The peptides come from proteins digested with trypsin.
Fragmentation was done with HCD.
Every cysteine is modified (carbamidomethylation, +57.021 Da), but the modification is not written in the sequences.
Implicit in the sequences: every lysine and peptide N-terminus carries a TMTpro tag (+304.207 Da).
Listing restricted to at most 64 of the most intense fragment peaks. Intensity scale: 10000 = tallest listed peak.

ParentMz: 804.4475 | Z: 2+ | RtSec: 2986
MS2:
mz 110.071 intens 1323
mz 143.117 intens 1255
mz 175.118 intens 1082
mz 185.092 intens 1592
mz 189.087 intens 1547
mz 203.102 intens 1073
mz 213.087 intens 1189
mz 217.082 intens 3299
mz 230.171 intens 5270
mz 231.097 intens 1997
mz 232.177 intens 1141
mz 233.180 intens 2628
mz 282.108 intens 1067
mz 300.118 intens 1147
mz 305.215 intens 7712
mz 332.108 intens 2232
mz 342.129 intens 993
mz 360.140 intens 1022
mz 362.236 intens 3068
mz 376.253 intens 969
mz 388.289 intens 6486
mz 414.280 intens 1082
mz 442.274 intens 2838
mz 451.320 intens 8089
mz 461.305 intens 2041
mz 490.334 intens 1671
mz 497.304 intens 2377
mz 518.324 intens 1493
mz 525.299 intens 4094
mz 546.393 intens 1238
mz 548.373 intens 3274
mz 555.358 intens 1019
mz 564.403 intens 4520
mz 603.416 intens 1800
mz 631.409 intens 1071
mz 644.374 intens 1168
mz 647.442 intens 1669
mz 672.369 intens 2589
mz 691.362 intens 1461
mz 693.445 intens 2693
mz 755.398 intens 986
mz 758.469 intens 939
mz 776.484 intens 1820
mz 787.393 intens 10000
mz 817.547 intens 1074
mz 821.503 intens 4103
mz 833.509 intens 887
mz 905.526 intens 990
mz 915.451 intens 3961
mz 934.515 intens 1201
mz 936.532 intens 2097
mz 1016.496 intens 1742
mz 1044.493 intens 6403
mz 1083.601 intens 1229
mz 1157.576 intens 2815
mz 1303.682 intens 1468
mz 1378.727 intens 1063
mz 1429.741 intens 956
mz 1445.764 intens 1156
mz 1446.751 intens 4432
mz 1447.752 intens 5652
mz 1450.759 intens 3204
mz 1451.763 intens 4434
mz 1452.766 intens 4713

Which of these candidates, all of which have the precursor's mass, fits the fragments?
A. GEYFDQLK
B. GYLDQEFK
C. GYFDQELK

Option C.

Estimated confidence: 99%
Fragment assignments:
305.215	whole tag
362.236	b(1)
451.320	y(1)
497.304	a(2)
525.299	b(2)
546.393	y(2)-18
564.403	y(2)
644.374	a(3)
672.369	b(3)
693.445	y(3)
787.393	b(4)
821.503	y(4)
915.451	b(5)
936.532	y(5)
1016.496	a(6)
1044.493	b(6)
1083.601	y(6)
1157.576	b(7)